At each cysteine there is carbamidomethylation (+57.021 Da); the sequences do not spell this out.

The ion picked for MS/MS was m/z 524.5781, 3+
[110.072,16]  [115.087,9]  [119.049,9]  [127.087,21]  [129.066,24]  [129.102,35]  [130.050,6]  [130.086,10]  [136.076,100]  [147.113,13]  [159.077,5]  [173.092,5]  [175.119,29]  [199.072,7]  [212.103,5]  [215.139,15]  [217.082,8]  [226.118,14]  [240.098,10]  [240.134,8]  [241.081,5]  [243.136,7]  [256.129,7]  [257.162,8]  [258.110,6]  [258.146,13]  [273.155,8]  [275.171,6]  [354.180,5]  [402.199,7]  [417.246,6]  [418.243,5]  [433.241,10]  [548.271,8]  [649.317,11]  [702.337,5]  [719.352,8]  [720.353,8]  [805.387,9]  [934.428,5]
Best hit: TK(carb)EASEYATDSAQK (85%) or (carb)-TKEASEYATDSAQK (5%)
These differ only in where the modification sits.
Formula: C64H102N18O28 | Calculated mass: 1570.7111 Da | Precursor error: +0.9 ppm | Explained intensity: 55% | Measured neutral mass: 1570.712 Da
Assignments under the best match:
[110.072,16][unassigned]  [115.087,9][unassigned]  [119.049,9][unassigned]  [127.087,21][unassigned]  [129.066,24][unassigned]  [129.102,35][y1-H2O]  [130.050,6][unassigned]  [130.086,10][y1-NH3]  [136.076,100][imm Y]  [147.113,13][y1]  [159.077,5][AS internal]  [173.092,5][AT internal]  [175.119,29][unassigned]  [199.072,7][SE-H2O internal]  [212.103,5][unassigned]  [215.139,15][unassigned]  [217.082,8][SE internal]  [226.118,14][unassigned]  [240.098,10][unassigned]  [240.134,8][unassigned]  [241.081,5][unassigned]  [243.136,7][unassigned]  [256.129,7][b2-NH3]  [257.162,8][y2-H2O]  [258.110,6][unassigned]  [258.146,13][y2-NH3]  [273.155,8][b2]  [275.171,6][y2]  [354.180,5][unassigned]  [402.199,7][b3]  [417.246,6][unassigned]  [418.243,5][unassigned]  [433.241,10][y4]  [548.271,8][y5]  [649.317,11][y6]  [702.337,5][y7-H2O]  [719.352,8][unassigned]  [720.353,8][y7]  [805.387,9][unassigned]  [934.428,5][unassigned]

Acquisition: The digest was prepared with trypsin. Fragmented by HCD.